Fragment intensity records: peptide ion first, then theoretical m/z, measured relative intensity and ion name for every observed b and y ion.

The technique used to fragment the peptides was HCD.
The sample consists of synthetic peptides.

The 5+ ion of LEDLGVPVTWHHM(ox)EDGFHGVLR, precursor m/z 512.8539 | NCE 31
[484.2263,100] <y12^3+>
[645.3091,86] <y16^3+>
[579.9353,69] <y14^3+>
[528.2664,46] <b5>
[444.2929,37] <y4>
[612.9581,32] <y15^3+>
[657.3064,27] <y11^2+>
[291.1795,26] <y5^2+>
[358.1609,24] <b3>
[393.2245,23] <y7^2+>
[869.3994,17] <y14^2+>
[243.1339,16] <b2>
[627.3348,15] <b6>
[725.8359,15] <y12^2+>
[581.3518,14] <y5>
[438.5400,12] <y11^3+>
[175.1190,9] <y1>
[588.7770,8] <y10^2+>
[818.8755,7] <y13^2+>
[546.2527,6] <y13^3+>
[785.4417,6] <y7>
[450.7379,5] <y8^2+>
[515.2593,5] <y9^2+>
[918.9335,5] <y15^2+>
[288.2030,4] <y2>
[900.4686,3] <y8>
[471.2449,3] <b4>
[1029.5112,3] <y9>
[387.2714,3] <y3>
[728.4202,2] <y6>
[364.7137,2] <y6^2+>
[1313.6056,2] <y11>
[511.2502,2] <b13^3+>
[1176.5466,1] <y10>

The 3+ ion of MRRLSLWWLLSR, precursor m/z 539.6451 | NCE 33
[674.3984,100] <y5>
[488.3191,89] <y4>
[175.1190,81] <y1>
[375.2350,61] <y3>
[621.8500,54] <b9^2+>
[860.4777,34] <y6>
[678.3921,31] <b10^2+>
[322.6867,26] <b5^2+>
[472.2684,24] <b7^2+>
[565.3080,24] <b8^2+>
[262.1510,22] <y2>
[222.6286,20] <b3^2+>
[721.9081,19] <b11^2+>
[973.5618,18] <y7>
[379.2287,17] <b6^2+>
[665.3931,14] <y10^2+>
[943.5295,13] <b7>

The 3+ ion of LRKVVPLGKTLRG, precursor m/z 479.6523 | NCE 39
[631.3886,100] <y6>
[596.4243,36] <b5>
[744.4727,36] <y7>
[446.2722,35] <y4>
[841.5254,29] <y8>
[497.3558,24] <b4>
[574.3671,14] <y5>
[398.2874,14] <b3>
[345.2245,11] <y3>
[347.2421,10] <b6^2+>
[232.1404,7] <y2>
[421.2664,7] <y8^2+>
[249.1815,7] <b4^2+>
[287.6872,4] <y5^2+>

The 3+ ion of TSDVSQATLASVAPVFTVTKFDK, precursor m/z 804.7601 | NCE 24
[1005.5490,100] <y19^2+>
[304.1139,46] <b3>
[898.0037,45] <y17^2+>
[862.4851,43] <y16^2+>
[1181.6565,41] <y10>
[755.4192,29] <y14^2+>
[962.0330,28] <y18^2+>
[1112.5967,27] <y21^2+>
[403.1823,26] <b4>
[591.3319,21] <y10^2+>
[1252.6936,20] <y11>
[189.0870,16] <b2>
[1055.0831,14] <y20^2+>
[811.9612,14] <y15^2+>
[719.9006,13] <y13^2+>
[626.8505,12] <y11^2+>
[689.3101,9] <b7>
[985.5353,7] <y8>
[490.2144,7] <b5>
[147.1128,5] <y1>
[1509.8312,5] <y14>
[1438.7941,5] <y13>
[618.2729,5] <b6>
[638.3508,4] <y5>
[790.3577,4] <b8>
[676.3846,4] <y12^2+>
[409.2082,3] <y3>
[1156.1127,3] <y22^2+>
[838.4669,3] <y7>
[903.4418,3] <b9>
[1351.7620,3] <y12>
[974.4789,2] <b10>
[493.2713,2] <y8^2+>
[737.4192,2] <y6>
[262.1397,2] <y2>

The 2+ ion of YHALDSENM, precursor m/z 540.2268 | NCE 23
[816.3522,100] <b7>
[930.3952,52] <b8>
[150.0583,36] <y1>
[264.1013,31] <y2>
[600.2776,18] <b5>
[687.3097,17] <b6>
[465.7012,10] <b8^2+>
[408.6798,9] <b7^2+>
[372.1666,7] <b3>
[301.1295,6] <b2>
[480.1759,2] <y4>
[344.1585,2] <b6^2+>
[595.2028,1] <y5>
[393.1439,1] <y3>
[779.3240,1] <y7>

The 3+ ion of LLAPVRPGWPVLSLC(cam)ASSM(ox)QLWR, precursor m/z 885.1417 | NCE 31
[227.1754,100] <b2>
[1154.5082,74] <y9>
[923.4404,57] <y7>
[994.4775,54] <y8>
[361.1983,51] <y2>
[990.5883,48] <b9>
[175.1190,42] <y1>
[298.2125,33] <b3>
[1186.7095,29] <b11>
[836.4083,26] <y6>
[1147.1134,24] <b21^2+>
[602.3409,21] <y4>
[544.3242,19] <b10^2+>
[1354.6243,18] <y11>
[1299.7936,17] <b12>
[495.7978,17] <b9^2+>
[650.4348,15] <b6>
[474.2823,15] <y3>
[577.7577,14] <y9^2+>
[925.4580,14] <y15^2+>
[749.3763,14] <y5>
[1267.5922,11] <y10>
[593.8584,11] <b11^2+>
[1178.6063,10] <y20^2+>
[1467.7083,9] <y12>
[693.9164,9] <b13^2+>
[1386.8256,8] <b13>
[1499.9097,7] <b14>
[832.4184,7] <y14^2+>

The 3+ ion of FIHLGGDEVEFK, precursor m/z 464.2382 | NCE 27
[294.1812,100] <y2>
[522.2922,97] <y4>
[423.2238,83] <y3>
[869.4152,83] <b8>
[740.3726,68] <b7>
[398.2187,59] <b3>
[147.1128,48] <y1>
[370.6899,42] <b7^2+>
[651.3348,37] <y5>
[565.7775,35] <y10^2+>
[622.3195,30] <y11^2+>
[625.3456,25] <b6>
[880.4047,23] <y8>
[261.6497,23] <y4^2+>
[435.2112,21] <b8^2+>
[993.4888,18] <y9>
[511.3027,17] <b4>
[568.3242,11] <b5>
[823.3832,11] <y7>
[261.1598,9] <b2>
[766.3618,8] <y6>
[968.4836,6] <b9>
[284.6657,5] <b5^2+>
[1097.5262,4] <b10>

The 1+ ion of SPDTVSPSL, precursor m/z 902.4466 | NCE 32
[401.1667,100] <b4>
[316.1867,90] <y3>
[403.2187,82] <y4>
[500.2351,60] <b5>
[587.2672,58] <b6>
[185.0921,52] <b2>
[300.1190,41] <b3>
[219.1339,22] <y2>
[684.3199,5] <b7>
[771.3519,3] <b8>
[815.4146,3] <y8>
[603.3348,2] <y6>
[132.1019,1] <y1>
[502.2871,1] <y5>

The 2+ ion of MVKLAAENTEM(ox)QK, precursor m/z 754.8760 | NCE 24
[639.8215,100] <y11^2+>
[1037.4568,84] <y9>
[966.4197,54] <y8>
[1150.5409,46] <y10>
[472.2952,43] <b4>
[543.3323,39] <b5>
[895.3826,28] <y7>
[231.1162,20] <b2>
[359.2112,20] <b3>
[1278.6359,16] <y11>
[766.3400,12] <y6>
[689.3558,11] <y12^2+>
[1087.5452,10] <b10>
[275.1714,10] <y2>
[147.1128,9] <y1>

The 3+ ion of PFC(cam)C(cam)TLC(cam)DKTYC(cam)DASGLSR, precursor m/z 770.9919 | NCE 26
[1033.9236,100] <y17^2+>
[953.9083,45] <y16^2+>
[1107.4578,40] <y18^2+>
[865.3832,32] <y8>
[245.1284,25] <b2>
[1028.4465,21] <y9>
[766.8270,19] <y13^2+>
[1129.4943,19] <y10>
[705.3526,19] <y7>
[590.3256,18] <y6>
[1025.4124,15] <b17^2+>
[405.1591,15] <b3>
[629.2982,14] <y11^2+>
[519.2885,13] <y5>
[1054.3790,12] <b8>
[823.3691,11] <y14^2+>
[175.1190,10] <y1>
[873.8929,9] <y15^2+>
[861.3250,9] <b13^2+>
[779.3215,9] <b6>
[686.8117,8] <y12^2+>
[432.2565,7] <y4>